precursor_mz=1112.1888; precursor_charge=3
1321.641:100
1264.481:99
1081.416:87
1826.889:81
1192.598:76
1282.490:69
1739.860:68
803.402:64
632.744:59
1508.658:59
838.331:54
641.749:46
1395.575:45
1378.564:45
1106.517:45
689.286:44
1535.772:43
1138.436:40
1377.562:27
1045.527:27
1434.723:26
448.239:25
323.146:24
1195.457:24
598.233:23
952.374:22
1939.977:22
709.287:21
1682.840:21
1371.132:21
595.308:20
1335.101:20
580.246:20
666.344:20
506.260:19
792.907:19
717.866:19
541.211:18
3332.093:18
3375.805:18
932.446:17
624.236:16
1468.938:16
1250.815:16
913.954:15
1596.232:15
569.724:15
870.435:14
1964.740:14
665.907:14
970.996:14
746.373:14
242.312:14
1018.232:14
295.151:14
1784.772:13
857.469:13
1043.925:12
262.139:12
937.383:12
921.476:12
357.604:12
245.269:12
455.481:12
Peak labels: y11 = 1321.641, b11-H2O = 1264.481, b8 = 1081.416, y16 = 1826.889, y10 = 1192.598, b11 = 1282.490, y15 = 1739.860, y7 = 803.402, b11-H2O(2+) = 632.744, b13 = 1508.658, b6 = 838.331, b11(2+) = 641.749, b12 = 1395.575, b12-H2O M+1 = 1378.564, precursor-NH3(3+) = 1106.517, b12-H2O(2+) = 689.286, y13 = 1535.772, b9 = 1138.436, b12-H2O = 1377.562, y9 = 1045.527, y12 = 1434.723, y4 = 448.239, b2 = 323.146, b10 = 1195.457, b10(2+) = 598.233, b7 = 952.374, y17 = 1939.977, b5 = 709.287, y14 = 1682.840, y5 = 595.308, b23(2+) = 1335.101, b4 = 580.246, y6 = 666.344, y12(2+) = 717.866, b8(2+) = 541.211, y8 = 932.446, y16(2+) = 913.954, b9(2+) = 569.724, y15(2+) = 870.435, a2 = 295.151, y2 = 262.139
Peptide: H[+57.0215]QQEEENEGGSILSGFTLEFLEHAFSVDK
ID confidence: about even, 60%
Runners-up: [+57.0215]-HQQEEENEGGSILSGFTLEFLEHAFSVDK, less likely, 10%
Measured neutral mass: 3333.545 Da

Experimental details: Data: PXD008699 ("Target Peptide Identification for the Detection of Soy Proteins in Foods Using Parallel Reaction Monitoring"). Taxonomy: Glycine max. Experimental condition: material: seed (soy ingredient); extract: Tris-HCl urea DTT PVPP buffer, tryptic digest. The enzyme used for digestion was trypsin. Mass spectrometer Q Exactive, fragmentation HCD.